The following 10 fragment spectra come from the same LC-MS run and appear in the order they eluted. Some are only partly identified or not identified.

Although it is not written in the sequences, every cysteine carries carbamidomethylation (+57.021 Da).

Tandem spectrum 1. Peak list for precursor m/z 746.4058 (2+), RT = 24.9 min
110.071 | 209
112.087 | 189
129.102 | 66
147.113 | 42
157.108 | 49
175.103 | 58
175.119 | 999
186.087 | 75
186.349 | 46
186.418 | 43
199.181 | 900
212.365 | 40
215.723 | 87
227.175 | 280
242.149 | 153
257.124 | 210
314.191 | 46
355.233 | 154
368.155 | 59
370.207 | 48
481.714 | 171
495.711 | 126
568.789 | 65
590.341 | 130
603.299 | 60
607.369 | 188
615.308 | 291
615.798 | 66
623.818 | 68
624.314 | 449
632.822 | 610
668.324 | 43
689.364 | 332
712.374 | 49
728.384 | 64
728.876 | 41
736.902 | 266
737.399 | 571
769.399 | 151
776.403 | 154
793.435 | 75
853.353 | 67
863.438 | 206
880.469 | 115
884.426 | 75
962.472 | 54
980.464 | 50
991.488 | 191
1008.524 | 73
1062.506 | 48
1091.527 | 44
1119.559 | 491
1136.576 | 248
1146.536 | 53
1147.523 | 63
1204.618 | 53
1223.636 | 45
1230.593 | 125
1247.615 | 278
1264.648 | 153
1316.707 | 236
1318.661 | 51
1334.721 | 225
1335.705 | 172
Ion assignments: no assignments
Peptide: unassigned

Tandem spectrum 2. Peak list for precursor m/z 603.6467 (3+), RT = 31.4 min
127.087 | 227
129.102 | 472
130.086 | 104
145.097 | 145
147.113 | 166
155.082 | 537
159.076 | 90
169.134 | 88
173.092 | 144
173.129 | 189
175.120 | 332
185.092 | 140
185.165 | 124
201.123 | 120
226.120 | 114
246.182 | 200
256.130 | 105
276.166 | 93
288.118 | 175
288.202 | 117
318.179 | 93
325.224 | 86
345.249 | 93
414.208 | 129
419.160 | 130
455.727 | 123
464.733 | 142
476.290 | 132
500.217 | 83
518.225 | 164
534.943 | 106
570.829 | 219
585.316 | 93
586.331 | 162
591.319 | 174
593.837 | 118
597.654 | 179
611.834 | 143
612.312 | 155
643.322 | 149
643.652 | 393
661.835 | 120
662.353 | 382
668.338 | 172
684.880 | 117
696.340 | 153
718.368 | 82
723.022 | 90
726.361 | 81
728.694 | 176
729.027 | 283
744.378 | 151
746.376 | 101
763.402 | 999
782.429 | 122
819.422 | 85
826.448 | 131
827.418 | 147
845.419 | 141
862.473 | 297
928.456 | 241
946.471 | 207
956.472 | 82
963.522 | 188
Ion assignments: no assignments
Peptide: unassigned

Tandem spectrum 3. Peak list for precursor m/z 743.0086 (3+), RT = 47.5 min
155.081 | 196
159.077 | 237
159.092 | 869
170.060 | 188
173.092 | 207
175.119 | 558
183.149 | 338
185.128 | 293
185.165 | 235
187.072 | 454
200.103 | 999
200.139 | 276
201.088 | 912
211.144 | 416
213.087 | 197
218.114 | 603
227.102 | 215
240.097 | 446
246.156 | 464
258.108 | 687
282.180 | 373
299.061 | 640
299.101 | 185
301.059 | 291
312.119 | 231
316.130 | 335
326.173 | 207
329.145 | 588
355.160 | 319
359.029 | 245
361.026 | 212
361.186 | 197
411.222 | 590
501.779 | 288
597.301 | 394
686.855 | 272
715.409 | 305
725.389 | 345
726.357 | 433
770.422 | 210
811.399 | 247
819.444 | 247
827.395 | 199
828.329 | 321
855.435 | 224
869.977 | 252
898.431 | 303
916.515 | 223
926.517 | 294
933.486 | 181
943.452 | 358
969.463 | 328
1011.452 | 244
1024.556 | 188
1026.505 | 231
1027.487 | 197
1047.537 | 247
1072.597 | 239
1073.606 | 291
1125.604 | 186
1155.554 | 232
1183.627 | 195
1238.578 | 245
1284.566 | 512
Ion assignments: no assignments
Peptide: unidentified

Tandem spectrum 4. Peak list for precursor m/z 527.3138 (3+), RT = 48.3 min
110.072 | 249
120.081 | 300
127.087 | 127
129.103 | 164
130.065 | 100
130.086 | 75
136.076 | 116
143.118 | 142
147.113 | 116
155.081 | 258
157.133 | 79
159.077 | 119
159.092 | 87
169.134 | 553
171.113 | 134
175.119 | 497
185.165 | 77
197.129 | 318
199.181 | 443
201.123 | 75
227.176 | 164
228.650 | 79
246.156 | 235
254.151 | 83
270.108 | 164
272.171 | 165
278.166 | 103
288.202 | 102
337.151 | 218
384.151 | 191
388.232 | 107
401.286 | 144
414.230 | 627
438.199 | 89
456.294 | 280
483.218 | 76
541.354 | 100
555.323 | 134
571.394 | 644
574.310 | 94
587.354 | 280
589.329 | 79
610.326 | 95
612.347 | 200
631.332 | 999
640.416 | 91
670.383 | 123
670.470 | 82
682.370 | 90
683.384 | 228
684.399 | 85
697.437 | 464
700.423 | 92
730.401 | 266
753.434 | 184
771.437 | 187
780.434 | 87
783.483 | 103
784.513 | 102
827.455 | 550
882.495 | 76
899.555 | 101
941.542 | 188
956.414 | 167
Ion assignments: no assignments
Peptide: no confident match
Some peaks fit a peptide that may have been co-isolated: LLPVGWAAAR (2+, m/z 527.31): y1 175.119, b2 227.176, y2 246.156, y4 388.232, y5 574.310, y6 631.332, y7 730.401, y8 827.455

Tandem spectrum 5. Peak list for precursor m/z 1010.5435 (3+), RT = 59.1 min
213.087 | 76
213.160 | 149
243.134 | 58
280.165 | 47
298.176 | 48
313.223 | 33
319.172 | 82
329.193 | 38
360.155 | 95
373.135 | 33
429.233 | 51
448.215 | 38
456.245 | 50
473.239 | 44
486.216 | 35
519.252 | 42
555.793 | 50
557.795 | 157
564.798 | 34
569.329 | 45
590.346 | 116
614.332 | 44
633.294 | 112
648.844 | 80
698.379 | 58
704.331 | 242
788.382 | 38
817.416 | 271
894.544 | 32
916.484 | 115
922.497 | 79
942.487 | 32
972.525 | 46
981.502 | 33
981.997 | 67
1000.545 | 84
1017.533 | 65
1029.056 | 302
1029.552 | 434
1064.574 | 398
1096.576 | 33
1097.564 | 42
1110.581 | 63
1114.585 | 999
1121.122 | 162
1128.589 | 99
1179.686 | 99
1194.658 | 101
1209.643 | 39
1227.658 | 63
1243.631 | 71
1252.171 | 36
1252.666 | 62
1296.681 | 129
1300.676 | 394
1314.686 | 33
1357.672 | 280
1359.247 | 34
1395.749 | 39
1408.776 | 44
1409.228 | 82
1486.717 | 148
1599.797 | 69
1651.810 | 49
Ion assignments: no assignments
Peptide: not identified

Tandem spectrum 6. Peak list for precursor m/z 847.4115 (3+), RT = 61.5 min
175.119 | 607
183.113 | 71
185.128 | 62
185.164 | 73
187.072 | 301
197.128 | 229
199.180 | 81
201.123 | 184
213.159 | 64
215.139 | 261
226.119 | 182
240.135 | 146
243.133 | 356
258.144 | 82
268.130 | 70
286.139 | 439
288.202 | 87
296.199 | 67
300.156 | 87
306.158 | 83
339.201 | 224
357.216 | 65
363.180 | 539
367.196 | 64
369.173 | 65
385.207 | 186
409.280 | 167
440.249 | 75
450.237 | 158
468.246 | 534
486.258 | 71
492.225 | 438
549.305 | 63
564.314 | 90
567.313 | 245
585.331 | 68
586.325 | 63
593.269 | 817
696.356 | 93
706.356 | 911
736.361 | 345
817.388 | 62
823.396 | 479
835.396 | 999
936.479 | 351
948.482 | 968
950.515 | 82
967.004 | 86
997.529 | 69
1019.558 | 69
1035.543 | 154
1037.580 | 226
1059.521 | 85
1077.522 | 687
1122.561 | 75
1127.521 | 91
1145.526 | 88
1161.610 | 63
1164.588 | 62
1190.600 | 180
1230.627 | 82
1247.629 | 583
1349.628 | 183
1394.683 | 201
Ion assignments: no assignments
Peptide: unknown
Some peaks fit a peptide that may have been co-isolated: EGVVTVEESNTFGLELELTEGMR (3+, m/z 847.08): y1 175.119, b2 187.072, b3 286.139, y2 306.158, y3 363.180, b4 385.207, b5 486.258, y4 492.225, y5 593.269, y6 706.356, y7 835.396, y8 948.482, y9 1077.522, b11 1145.526, y11 1247.629, b13 1349.628

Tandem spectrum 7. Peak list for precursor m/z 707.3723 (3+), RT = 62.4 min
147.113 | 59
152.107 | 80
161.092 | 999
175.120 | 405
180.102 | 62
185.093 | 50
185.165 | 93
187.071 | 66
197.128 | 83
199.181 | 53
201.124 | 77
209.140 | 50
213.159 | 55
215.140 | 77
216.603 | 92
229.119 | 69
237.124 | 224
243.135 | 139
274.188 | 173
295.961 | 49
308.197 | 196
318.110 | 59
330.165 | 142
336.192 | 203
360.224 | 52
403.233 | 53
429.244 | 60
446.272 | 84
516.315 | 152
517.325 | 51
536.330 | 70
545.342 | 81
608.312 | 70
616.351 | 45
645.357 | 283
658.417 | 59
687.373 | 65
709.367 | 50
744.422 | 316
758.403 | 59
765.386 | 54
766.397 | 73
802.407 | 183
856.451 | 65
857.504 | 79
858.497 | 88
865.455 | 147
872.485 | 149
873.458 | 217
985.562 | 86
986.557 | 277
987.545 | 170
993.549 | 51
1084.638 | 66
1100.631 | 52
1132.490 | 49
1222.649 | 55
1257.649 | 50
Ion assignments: no assignments
Peptide: none found

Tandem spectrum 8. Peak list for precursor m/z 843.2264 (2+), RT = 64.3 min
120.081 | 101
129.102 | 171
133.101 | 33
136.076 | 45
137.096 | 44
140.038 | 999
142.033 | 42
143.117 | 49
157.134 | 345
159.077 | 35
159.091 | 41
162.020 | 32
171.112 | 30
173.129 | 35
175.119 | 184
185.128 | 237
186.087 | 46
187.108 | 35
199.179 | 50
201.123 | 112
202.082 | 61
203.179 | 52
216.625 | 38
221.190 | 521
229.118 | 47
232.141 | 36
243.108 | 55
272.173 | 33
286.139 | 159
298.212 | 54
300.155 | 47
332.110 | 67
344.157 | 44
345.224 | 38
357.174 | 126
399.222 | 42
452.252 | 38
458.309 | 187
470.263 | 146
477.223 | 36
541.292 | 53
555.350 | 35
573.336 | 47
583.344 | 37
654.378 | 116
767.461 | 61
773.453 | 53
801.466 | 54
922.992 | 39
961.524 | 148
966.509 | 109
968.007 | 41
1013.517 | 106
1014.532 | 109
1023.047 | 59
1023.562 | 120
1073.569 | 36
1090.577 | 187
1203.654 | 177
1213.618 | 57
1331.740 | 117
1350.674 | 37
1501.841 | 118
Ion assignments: no assignments
Peptide: no reliable match

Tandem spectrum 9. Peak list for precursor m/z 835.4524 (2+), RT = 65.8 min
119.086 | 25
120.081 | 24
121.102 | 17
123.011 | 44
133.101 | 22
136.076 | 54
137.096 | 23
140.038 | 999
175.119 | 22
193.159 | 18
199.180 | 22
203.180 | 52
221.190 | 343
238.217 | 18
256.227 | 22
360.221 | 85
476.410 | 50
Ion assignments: no assignments
Peptide: unidentified

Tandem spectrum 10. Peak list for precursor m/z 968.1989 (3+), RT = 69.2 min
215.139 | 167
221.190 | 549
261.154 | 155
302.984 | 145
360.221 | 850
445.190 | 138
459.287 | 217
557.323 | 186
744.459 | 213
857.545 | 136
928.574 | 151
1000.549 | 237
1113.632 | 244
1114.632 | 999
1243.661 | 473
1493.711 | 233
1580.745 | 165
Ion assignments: no assignments
Peptide: none found

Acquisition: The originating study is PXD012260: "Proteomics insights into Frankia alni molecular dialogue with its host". The sample originates from Frankia alni ACN14a. Recorded for this sample: strain: ACN14a. The protease used was trypsin. The experiment used Q Exactive as its mass spectrometer.